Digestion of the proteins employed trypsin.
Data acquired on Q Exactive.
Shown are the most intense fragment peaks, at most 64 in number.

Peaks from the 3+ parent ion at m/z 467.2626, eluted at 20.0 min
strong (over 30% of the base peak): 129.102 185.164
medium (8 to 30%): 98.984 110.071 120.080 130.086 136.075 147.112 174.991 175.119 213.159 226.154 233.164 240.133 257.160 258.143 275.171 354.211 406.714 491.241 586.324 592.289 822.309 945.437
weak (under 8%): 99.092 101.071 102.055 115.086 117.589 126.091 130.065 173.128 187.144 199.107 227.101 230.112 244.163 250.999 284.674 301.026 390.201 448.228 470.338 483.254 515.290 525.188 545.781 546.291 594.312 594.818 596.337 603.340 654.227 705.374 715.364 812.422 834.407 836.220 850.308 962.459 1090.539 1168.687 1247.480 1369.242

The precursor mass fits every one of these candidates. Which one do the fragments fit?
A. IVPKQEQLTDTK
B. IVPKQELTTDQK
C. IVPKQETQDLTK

B, which is IVPKQELTTDQK. Matched ions (b and y): 6 for A, 10 for B and 6 for C.

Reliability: near certain
What each peak is: 101.071 (imm Q) | 102.055 (imm E) | 129.102 (y1-H2O) | 130.086 (y1-NH3) | 147.112 (y1) | 185.164 (a2) | 213.159 (b2) | 257.160 (y2-H2O) | 258.143 (y2-NH3) | 275.171 (y2) | 354.211 (PKQ internal) | 390.201 (y3) | 483.254 (PKQE internal) | 491.241 (y4) | 545.781 (y9²⁺) | 592.289 (y5) | 594.312 (y10²⁺) | 594.818 (y10²⁺ isotope) | 596.337 (PKQEL internal) | 705.374 (y6) | 834.407 (y7) | 945.437 (y8-NH3) | 962.459 (y8)